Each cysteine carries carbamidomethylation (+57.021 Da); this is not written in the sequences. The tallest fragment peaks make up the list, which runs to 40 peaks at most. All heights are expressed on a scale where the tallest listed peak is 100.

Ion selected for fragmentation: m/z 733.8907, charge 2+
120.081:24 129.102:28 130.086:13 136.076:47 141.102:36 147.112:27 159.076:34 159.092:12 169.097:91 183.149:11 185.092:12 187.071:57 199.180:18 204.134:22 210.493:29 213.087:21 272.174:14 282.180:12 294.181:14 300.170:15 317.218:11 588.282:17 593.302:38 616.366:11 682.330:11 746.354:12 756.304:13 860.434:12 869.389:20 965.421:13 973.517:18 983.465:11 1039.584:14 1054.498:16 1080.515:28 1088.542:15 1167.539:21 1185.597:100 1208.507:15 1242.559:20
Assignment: APIPDIEDGEILGK, 99%
Modifications: none
Molecular formula: C65H107N15O23
Monoisotopic mass: 1465.7664 Da
Explained intensity: 59%
Bond coverage: 9 of 13
From protein: Sorbitol dehydrogenase-like (LOC116294551, A0A6P8HR32)
Neutral mass: 1465.767 Da
Peak annotations: 129.102 -> y1-H2O, 130.086 -> y1-NH3, 141.102 -> a2, 147.112 -> y1, 159.076 -> int. GE-CO, 169.097 -> b2, 185.092 -> int. PD-CO, 187.071 -> int. GE, 204.134 -> y2, 213.087 -> int. PD, 282.180 -> b3, 317.218 -> y3, 593.302 -> y11^2, 616.366 -> y6, 860.434 -> y8, 973.517 -> y9, 1088.542 -> y10, 1185.597 -> y11

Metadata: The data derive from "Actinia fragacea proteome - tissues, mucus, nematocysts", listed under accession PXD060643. Organism of origin: Actinia fragacea. Experimental condition: material: nematocysts; extract: SDT buffer protein extract, trypsin digest. The proteins were cleaved with trypsin. Which instrument? Q Exactive HF.